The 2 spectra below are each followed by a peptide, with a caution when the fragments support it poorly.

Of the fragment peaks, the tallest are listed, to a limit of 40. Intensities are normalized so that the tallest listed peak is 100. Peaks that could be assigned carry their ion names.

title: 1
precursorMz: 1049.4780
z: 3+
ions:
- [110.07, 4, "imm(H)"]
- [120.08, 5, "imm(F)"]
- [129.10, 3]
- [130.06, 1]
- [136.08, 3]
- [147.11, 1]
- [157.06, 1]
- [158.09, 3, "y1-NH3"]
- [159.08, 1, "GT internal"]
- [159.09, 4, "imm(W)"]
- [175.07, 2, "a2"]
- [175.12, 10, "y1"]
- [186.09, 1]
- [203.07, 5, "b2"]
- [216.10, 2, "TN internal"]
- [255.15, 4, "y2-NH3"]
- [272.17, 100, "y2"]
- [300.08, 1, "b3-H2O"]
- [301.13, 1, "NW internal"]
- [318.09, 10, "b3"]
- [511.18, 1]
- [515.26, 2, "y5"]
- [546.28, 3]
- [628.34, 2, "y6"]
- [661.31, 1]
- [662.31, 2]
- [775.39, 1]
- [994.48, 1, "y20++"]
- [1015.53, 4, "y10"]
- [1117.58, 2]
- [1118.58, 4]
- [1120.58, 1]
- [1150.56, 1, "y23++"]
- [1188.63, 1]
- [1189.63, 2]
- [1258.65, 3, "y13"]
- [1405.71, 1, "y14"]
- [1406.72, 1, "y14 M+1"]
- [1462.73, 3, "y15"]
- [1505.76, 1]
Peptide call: SDDAGTNWAQIN(+0.98)DASHGFGSVSSNVIAGDPR
Match confidence: weak, 55%
Not ruled out: SDDAGTNWAQ(+0.98)INDASHGFGSVSSNVIAGDPR, very weak, 20%; SDDAGTNWAQINDASHGFGSVSSNVIAGDPR at M+1, very weak, 10%

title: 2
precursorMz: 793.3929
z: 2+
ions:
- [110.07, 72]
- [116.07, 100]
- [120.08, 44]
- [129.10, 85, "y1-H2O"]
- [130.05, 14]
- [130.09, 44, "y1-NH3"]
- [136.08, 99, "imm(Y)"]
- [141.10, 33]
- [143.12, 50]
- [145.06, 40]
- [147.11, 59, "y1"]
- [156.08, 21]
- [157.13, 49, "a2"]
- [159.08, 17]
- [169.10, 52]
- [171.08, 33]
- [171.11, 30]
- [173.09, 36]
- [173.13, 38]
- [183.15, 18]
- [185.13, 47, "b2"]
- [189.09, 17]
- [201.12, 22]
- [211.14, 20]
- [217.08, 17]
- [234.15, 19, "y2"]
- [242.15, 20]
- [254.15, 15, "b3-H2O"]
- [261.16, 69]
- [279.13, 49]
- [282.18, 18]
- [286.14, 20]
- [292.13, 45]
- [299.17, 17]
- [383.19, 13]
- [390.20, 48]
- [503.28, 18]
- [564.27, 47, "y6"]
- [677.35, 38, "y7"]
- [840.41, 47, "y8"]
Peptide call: LASSGSELYLGGTDSK at M+1
Match confidence: strong, 90%
Not ruled out: nothing close

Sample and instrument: Organisms in this study: Trametes versicolor and Gelatoporia subvermispora. The study asks whether white-rot fungi (Trametes versicolor and Gelatoporia subvermispora) take up lignin-derived aromatic compounds and route them into central carbon metabolism through intracellular catabolic pathways. Multi-omics, including proteomics of fungal cultures likely grown on poplar, was used. The peptides come from proteins digested with trypsin. Instrument | Q Exactive.